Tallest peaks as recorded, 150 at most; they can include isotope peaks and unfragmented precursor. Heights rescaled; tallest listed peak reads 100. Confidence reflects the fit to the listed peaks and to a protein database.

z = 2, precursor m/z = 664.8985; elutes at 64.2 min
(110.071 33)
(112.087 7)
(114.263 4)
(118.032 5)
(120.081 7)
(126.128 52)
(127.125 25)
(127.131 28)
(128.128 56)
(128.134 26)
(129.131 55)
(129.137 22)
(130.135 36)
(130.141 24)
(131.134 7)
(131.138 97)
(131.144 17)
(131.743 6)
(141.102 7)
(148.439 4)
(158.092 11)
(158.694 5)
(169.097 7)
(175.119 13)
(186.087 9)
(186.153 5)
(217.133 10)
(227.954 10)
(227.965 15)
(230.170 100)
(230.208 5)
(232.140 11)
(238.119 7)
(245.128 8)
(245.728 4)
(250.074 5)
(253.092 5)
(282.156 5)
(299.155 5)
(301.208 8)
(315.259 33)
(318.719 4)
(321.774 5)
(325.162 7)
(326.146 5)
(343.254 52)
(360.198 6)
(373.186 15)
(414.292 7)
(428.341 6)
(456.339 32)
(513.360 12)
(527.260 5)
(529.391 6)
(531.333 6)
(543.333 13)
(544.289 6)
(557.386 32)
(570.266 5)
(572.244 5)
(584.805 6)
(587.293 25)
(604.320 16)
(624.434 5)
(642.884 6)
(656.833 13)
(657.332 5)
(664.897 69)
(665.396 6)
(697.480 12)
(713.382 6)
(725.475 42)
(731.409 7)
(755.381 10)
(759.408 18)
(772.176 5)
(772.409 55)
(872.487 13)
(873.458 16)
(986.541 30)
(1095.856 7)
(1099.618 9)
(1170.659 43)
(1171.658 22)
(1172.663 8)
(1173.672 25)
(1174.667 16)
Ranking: {"(tmt)-ILTPAPFQGR": 0.99}
Chemical formula: C59[13C]4H102N15[15N]O15
Theoretical neutral mass: 1327.7815 Da
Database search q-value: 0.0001
Source protein: Nucleolar GTP-binding protein 2 (Ns2, Q7JXU4)
Protein's organism: Drosophila melanogaster
Measured neutral mass: 1327.782 Da
Assignments:
mz,ion
112.087,immonium R-17
120.081,immonium F
126.128,reporter ion
127.125,reporter ion
127.131,reporter ion
128.128,reporter ion
128.134,reporter ion
129.131,reporter ion
129.137,reporter ion
130.135,reporter ion
130.141,reporter ion
131.134,reporter ion
131.138,reporter ion
131.144,reporter ion
141.102,int. PA-28
158.092,y1-17
169.097,int. PA
175.119,y1
186.087,int. QG
217.133,int. PF-28
230.170,whole tag
232.140,y2
245.128,int. PF
315.259,a1
343.254,b1
360.198,y3
373.186,int. PFQ
428.341,a2
456.339,b2
529.391,a3
557.386,b3
587.293,y5-17
604.320,y5
664.897,prec^2
665.396,prec^2 iso1
697.480,a5
725.475,b5
755.381,y7-17
772.409,y7
873.458,y8
986.541,y9

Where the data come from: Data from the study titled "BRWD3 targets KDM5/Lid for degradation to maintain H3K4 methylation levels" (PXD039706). The sample analysed here came from Drosophila melanogaster. Sample details: material: embryos; time: 18-24 h after egg laying; extract: anti-HA immunoprecipitation; mixed conditions: BRWD3-HA IP and Oregon-R control IP, 3 replicates each. Protease: trypsin. Mass spectrometer: Orbitrap Fusion. Fragmentation method: HCD.